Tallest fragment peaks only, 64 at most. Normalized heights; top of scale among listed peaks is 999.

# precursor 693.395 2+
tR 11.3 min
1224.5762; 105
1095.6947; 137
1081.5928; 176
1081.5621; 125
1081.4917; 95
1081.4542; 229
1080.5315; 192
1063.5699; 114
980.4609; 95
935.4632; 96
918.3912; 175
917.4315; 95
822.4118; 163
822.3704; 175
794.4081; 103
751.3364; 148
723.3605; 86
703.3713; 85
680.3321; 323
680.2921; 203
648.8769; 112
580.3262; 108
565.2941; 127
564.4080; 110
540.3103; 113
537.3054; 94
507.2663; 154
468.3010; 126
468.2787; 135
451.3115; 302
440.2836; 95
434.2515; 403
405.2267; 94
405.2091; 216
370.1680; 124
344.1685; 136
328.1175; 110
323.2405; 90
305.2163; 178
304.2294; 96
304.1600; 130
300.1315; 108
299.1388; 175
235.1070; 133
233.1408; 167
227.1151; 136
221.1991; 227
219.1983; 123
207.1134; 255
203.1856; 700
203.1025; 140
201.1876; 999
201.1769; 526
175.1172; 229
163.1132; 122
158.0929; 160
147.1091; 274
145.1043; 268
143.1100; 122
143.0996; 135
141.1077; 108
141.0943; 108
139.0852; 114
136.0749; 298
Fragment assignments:
y1+ +K[iTRAQ8plex] 451.3115
y2+ +L 564.4080
b1+ +[iTRAQ8plex]-E 434.2515
b2+ +M 565.2941
b3+ +D 680.3321
b5+ +AA 822.4118
b6+ +L 935.4632
a2+ 537.3054
Suggested sequence: [iTRAQ8plex]-EMDAALK[iTRAQ8plex]
Conf.: 90%
Chemical formula: C46[13C]14H104N14[15N]2O18S
Calculated monoisotopic mass: 1384.7846 Da
Bonds covered: 5 of 6
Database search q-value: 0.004
Organism: Rattus norvegicus

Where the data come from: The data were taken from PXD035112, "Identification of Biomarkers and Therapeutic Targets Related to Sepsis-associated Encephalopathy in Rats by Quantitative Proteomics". The sample is from Rattus norvegicus. Whole brains (3 pooled per tube) lysed in SDS buffer, reduced, alkylated, trypsin digested, iTRAQ 8-plex labelled, high-pH reversed-phase fractionated into 12 fractions, nano-LC C18 with data-dependent acquisition on a TripleTOF 5600. Experimental condition: strain: Sprague-Dawley; material: whole brain tissue; time: 24 h after surgery; mixed groups: cecal ligation and puncture sepsis and sham surgery. Digested with trypsin. Instrument of acquisition: TripleTOF 5600.